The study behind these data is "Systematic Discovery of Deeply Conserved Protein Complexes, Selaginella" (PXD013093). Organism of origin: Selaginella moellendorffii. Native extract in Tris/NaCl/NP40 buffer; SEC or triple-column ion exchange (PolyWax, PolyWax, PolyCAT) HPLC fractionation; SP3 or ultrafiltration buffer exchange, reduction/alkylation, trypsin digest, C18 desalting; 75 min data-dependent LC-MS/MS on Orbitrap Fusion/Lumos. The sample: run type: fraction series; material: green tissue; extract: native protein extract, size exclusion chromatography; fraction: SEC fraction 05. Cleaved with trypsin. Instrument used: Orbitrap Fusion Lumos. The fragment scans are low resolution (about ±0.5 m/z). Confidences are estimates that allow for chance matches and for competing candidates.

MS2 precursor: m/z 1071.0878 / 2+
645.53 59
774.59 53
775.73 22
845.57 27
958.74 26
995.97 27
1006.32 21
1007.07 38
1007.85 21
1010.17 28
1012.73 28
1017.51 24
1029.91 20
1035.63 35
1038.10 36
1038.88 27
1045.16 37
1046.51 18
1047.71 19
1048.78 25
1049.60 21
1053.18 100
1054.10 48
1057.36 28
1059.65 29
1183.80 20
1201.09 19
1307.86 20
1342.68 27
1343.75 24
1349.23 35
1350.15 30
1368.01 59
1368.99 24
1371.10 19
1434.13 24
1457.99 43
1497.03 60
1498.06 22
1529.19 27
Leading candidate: LSADLLASGLLELAEPSLSNK 90%
PTMs: none
Chemical formula: C94H161N23O33
Calculated monoisotopic mass: 2140.1627 Da
Explained intensity: 33%
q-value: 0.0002
Measured neutral mass: 2140.161 Da
Stretches of unproven order: L1-A7, S8-E12, P16-K21
Fragment matches: 645.53 is y6, 774.59 is y7, 775.73 is y7 13C, 845.57 is y8, 958.74 is y9, 1183.80 is b12, 1368.01 is b14, 1368.99 is b14 13C, 1457.99 is y14, 1497.03 is b15, 1498.06 is b15 13C